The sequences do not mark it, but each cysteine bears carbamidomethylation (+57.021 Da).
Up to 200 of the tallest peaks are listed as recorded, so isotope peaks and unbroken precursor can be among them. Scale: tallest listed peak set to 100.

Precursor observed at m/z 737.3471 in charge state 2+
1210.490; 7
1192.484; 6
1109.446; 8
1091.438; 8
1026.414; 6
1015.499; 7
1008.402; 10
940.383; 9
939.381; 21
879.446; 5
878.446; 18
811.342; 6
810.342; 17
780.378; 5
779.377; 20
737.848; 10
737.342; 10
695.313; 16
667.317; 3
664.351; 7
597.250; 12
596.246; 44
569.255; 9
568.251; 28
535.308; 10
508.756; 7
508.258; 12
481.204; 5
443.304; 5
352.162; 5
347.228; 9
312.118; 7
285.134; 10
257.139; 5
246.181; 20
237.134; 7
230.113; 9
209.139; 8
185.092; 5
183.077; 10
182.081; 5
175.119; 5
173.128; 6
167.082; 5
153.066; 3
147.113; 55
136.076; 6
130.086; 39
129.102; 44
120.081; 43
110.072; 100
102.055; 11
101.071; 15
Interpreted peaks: [(147.11, "y1+ +K"), (246.18, "y2+ +V"), (347.23, "y3+ +T"), (535.31, "y5+ +ST"), (664.35, "y6+ +E"), (779.38, "y7+ +D"), (878.45, "y8+ +V"), (1015.50, "y9+ +H"), (508.26, "y9++"), (183.08, "b2+ +(pyro)-QA"), (312.12, "b3+ +E"), (596.25, "b5+ +FH"), (695.31, "b6+ +V"), (810.34, "b7+ +D"), (939.38, "b8+ +E"), (1026.41, "b9+ +S"), (129.10, "y1-H2O+"), (130.09, "y1-NH3+"), (1008.40, "b9-H2O+"), (1109.45, "b10-H2O+"), (1210.49, "b11-H2O+"), (568.25, "a5+"), (667.32, "a6+"), (737.34, "p++"), (209.14, "internal-HV-CO"), (237.13, "internal-HV"), (257.14, "internal-FH-CO"), (285.13, "internal-FH"), (352.16, "internal-HVD"), (481.20, "internal-HVDE"), (101.07, "immonium Q"), (102.06, "immonium E"), (110.07, "immonium H"), (120.08, "immonium F"), (508.76, "y9++ iso1"), (569.26, "a5+ iso1"), (597.25, "b5+ iso1"), (737.85, "p++ iso1"), (780.38, "y7+ iso1"), (811.34, "b7+ iso1"), (879.45, "y8+ iso1"), (940.38, "b8+ iso1")]
Best match: (pyro)-QAEFHVDESTTVK
Est. probability: 99%
Mods: cyclisation to pyroglutamate on the N-terminus | Elemental formula: C64H96N16O24 | Calculated monoisotopic mass: 1472.6783 Da | Protein match: Alpha-1-antitrypsin 1-5 (Serpina1e, Q00898) | Taxon: Mus musculus

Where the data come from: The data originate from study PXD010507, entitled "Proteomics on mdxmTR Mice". Origin (species): Mus musculus. Digest: trypsin. Instrument = Q Exactive.